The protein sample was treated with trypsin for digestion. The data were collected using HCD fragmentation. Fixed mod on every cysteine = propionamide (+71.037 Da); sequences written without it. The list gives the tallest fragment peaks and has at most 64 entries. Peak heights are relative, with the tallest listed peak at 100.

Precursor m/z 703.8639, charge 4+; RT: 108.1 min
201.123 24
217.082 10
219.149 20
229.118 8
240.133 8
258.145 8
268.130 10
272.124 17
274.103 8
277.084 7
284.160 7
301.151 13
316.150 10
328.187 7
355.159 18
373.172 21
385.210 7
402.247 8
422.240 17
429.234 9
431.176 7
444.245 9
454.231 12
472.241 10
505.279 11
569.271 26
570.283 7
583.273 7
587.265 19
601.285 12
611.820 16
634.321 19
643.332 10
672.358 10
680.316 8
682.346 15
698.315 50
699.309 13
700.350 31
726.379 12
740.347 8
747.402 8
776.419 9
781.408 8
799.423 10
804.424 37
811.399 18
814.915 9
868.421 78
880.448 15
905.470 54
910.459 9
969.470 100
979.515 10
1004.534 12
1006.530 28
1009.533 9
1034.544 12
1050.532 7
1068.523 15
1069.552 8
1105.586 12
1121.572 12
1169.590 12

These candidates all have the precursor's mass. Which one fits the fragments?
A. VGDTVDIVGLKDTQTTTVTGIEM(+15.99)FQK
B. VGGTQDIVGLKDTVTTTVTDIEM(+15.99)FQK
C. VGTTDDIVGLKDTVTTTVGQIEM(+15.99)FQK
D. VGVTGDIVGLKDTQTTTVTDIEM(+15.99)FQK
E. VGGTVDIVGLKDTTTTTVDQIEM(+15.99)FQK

A, that is, VGDTVDIVGLKDTQTTTVTGIEM(+15.99)FQK. The b and y ion matches total 14 for A, 4 for B, 6 for C, 4 for D and 4 for E.

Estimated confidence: confident, 99%
Matched peaks:
201.123: int. TV
217.082: int. DT
229.118: int. DI
258.145: y2-NH3
272.124: b3
274.103: int. GDT
277.084: int. EM(+15.99)
316.150: int. DTV
328.187: int. VDI
355.159: b4-H2O
373.172: b4
385.210: int. DIVG
422.240: y3
429.234: int. TVDI
431.176: int. DTVD
444.245: a5
454.231: b5-H2O
472.241: b5
505.279: y4-CH4SO
569.271: y4
587.265: b6
634.321: y5-CH4SO
672.358: a7
680.316: y5-H2O
682.346: b7-H2O
698.315: y5
700.350: b7
747.402: y6-CH4SO
781.408: b8-H2O
799.423: b8
804.424: y7-CH4SO
811.399: y6
868.421: y7
905.470: y8-CH4SO
969.470: y8
1004.534: y9-CH4SO
1050.532: y9-H2O
1068.523: y9
1105.586: y10-CH4SO
1169.590: y10